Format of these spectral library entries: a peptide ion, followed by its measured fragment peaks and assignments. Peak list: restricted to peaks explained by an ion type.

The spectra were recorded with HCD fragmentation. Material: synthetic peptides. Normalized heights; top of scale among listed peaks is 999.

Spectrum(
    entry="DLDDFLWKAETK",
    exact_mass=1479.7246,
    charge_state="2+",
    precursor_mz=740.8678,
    ions={
    120.081: (321, "imm. F"),
    129.102: (372, "y_1-H2O"),
    130.086: (94, "y_1-NH3"),
    147.113: (135, "y_1"),
    159.091: (201, "imm. W"),
    201.123: (999, "a_2"),
    229.118: (266, "b_2"),
    233.165: (45, "internal-FL-CO"),
    235.107: (82, "internal-DF-CO"),
    248.160: (183, "y_2"),
    261.159: (42, "internal-FL"),
    263.102: (63, "internal-DF"),
    315.181: (114, "internal-WK"),
    326.134: (49, "b_3-H2O"),
    329.183: (51, "internal-KAE"),
    344.146: (106, "b_3"),
    359.195: (61, "y_3-H2O"),
    376.190: (57, "internal-DFL"),
    430.229: (61, "y_4-H2O"),
    448.239: (203, "y_4"),
    459.172: (102, "b_4"),
    491.214: (100, "internal-LDDF"),
    515.260: (50, "internal-WKAE"),
    576.337: (197, "y_5"),
    578.245: (48, "a_5"),
    606.245: (68, "b_5"),
    762.410: (244, "y_6"),
    875.500: (130, "y_7"),
    1022.573: (48, "y_8"),
    1137.608: (56, "y_9"),
    1252.638: (64, "y_10")
}
)
Match probability: 0.99

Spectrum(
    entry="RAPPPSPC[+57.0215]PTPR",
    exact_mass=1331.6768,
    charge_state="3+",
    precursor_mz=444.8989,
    ions={
    163.103: (96, "b_3(2+)"),
    175.120: (17, "y_1"),
    211.629: (314, "b_4(2+)"),
    228.145: (150, "b_2"),
    230.096: (135, "internal-PC[+57.0215]-CO"),
    235.639: (69, "y_4(2+)"),
    255.145: (25, "y_2-NH3"),
    258.091: (200, "internal-PC[+57.0215]"),
    260.155: (94, "b_5(2+)"),
    272.172: (35, "y_2"),
    294.666: (25, "b_6-H2O(2+)"),
    303.671: (70, "b_6(2+)"),
    315.656: (23, "y_5(2+)"),
    325.198: (209, "b_3"),
    343.192: (234, "b_7-H2O(2+)"),
    364.181: (471, "y_6(2+)"),
    373.218: (19, "y_3"),
    422.251: (53, "b_4"),
    423.206: (91, "b_8-H2O(2+)"),
    432.214: (35, "b_8(2+)"),
    438.895: (497, "precursor-H2O(3+)"),
    452.261: (85, "y_4-H2O"),
    470.272: (999, "y_4"),
    578.340: (141, "a_6"),
    588.325: (229, "b_6-H2O"),
    606.336: (541, "b_6"),
    630.302: (213, "y_5"),
    727.355: (506, "y_6"),
    814.387: (56, "y_7"),
    863.415: (17, "b_8"),
    893.430: (44, "y_8-H2O"),
    911.435: (20, "y_8")
}
)
Match probability: 0.99